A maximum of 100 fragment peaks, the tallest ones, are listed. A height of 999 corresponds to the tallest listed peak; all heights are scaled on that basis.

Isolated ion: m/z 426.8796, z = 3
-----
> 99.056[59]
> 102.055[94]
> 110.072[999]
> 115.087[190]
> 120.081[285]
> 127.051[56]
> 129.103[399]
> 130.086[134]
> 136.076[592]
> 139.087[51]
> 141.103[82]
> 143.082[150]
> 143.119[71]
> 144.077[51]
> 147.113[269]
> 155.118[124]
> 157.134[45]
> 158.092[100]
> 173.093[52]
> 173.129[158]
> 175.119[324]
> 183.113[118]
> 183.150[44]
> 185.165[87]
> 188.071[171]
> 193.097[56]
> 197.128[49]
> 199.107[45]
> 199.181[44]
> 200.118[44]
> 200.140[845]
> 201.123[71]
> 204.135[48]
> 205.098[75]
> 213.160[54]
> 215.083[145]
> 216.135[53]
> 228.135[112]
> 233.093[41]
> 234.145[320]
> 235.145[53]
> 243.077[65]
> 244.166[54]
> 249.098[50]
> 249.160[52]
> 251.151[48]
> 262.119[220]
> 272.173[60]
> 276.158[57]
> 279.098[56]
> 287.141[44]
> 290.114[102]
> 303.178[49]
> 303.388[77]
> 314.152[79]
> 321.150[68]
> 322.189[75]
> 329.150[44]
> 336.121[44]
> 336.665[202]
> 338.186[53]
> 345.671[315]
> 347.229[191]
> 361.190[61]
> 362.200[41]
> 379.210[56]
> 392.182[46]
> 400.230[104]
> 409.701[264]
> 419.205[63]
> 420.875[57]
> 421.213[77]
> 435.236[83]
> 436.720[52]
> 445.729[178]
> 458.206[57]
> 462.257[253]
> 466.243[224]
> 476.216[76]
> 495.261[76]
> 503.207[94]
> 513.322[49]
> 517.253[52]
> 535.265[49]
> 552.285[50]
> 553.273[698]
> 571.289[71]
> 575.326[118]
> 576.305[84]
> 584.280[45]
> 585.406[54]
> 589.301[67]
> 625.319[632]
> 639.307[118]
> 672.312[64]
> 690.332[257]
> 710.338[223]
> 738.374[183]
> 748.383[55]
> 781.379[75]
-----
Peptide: GS[-18.0106]YVSIHSSGFR
Assignment confidence: 80%
Also possible: something else (20%)
Neutral mass: 1277.617 Da
Peaks accounted for: 99.056 a(2), 110.072 Imm-H, 120.081 Imm-F, 127.051 b(2), 136.076 Imm-Y, 158.092 y(1)-NH3, 175.119 y(1), 262.119 a(3), 290.114 b(3), 322.189 y(2), 336.665 y(6)-H2O++, 338.186 internal-SIH, 345.671 y(6)++, 379.210 y(3), 420.875 parent-H2O+++, 421.213 parent-H2O+++ iso1, 436.720 y(8)-H2O++, 445.729 y(8)++, 458.206 b(5)-H2O, 466.243 y(4), 476.216 b(5), 495.261 y(9)++, 535.265 y(5)-H2O, 553.273 y(5), 571.289 b(6)-H2O, 589.301 b(6), 690.332 y(6)

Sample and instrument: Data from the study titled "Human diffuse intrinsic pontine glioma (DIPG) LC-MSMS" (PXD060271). The sample analysed here came from Homo sapiens. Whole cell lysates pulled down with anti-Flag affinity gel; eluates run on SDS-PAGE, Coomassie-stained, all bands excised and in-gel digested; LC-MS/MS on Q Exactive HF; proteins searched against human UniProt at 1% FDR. The protease used was trypsin. The peptide ions were fragmented by HCD; the mass spectrometer was Q Exactive HF.